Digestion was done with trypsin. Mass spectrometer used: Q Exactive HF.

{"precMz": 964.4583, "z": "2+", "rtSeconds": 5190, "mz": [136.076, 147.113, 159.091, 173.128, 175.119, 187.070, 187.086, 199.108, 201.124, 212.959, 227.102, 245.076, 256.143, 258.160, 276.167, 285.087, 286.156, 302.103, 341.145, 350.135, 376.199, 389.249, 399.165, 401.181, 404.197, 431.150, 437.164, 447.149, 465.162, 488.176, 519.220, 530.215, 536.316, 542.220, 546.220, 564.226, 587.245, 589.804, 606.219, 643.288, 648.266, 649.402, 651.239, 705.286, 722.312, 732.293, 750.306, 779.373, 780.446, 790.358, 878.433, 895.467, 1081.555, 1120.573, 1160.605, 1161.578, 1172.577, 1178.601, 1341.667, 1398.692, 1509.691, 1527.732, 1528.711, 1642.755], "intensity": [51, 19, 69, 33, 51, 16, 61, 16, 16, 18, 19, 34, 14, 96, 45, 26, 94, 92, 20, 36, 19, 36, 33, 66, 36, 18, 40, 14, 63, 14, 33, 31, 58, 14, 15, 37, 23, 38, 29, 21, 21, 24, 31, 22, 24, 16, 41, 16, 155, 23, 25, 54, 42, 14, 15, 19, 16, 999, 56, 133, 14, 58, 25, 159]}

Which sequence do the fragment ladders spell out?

Neutral precursor mass: 1926.902 Da, from m/z 964.4583 at charge 2+.

y series (read from the C-terminus; start 19.018, water plus a proton):
y1 175.119: +156.101 = R
y2 276.167: +101.048 = T
y3 389.249: +113.082 = L/I
y4 536.316: +147.067 = F
y5 649.402: +113.086 = L/I
y6 780.446: +131.044 = M
y7 895.467: +115.021 = D
y8 1081.555: +186.088 = W
y9 1178.601: +97.046 = P
y10 1341.667: +163.066 = Y
y11 1398.692: +57.025 = G
y12 1527.732: +129.040 = E
y13 1642.755: +115.023 = D
Subtracting the last y ion from MH+: 285.15 = a gap that fits E + R, or V + W (order open)

b ladder, read from the N-terminal end, beginning with a proton (1.007):
b2 286.156: +285.149 = a gap that fits E + R, or V + W (order open)
b3 401.181: +115.025 = D
b4 530.215: +129.034 = E
b5 587.245: +57.030 = G
b6 750.306: +163.061 = Y

These singly charged ions give only part of the sequence: [285.149 Da]DEGYPWDMLFLTR. Leu and Ile weigh the same, so both are written L.

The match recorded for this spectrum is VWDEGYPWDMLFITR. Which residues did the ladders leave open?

The gap of 285.149 is VW, calculated 285.148.
Its calculated mass is 1926.897 Da, and the precursor gives 1926.902.

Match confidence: 0.99
Annotation: 136.076 (Y immonium) | 159.091 (W immonium) | 175.119 (y1) | 187.070 (int. EG) | 245.076 (int. DE) | 258.160 (a2) | 276.167 (y2) | 286.156 (b2) | 350.135 (int. EGY) | 389.249 (y3) | 399.165 (int. PWD) | 401.181 (b3) | 465.162 (int. DEGY) | 488.176 (int. WDEG) | 530.215 (b4) | 536.316 (y4) | 587.245 (b5) | 589.804 (y9++) | 643.288 (int. PWDML) | 649.402 (y5) | 722.312 (a6) | 732.293 (b6-H2O) | 750.306 (b6) | 780.446 (y6) | 790.358 (int. PWDMLF) | 878.433 (y7-NH3) | 895.467 (y7) | 1081.555 (y8) | 1160.605 (y9-H2O) | 1161.578 (y9-NH3) | 1178.601 (y9) | 1341.667 (y10) | 1398.692 (y11) | 1509.691 (y12-H2O) | 1527.732 (y12) | 1642.755 (y13)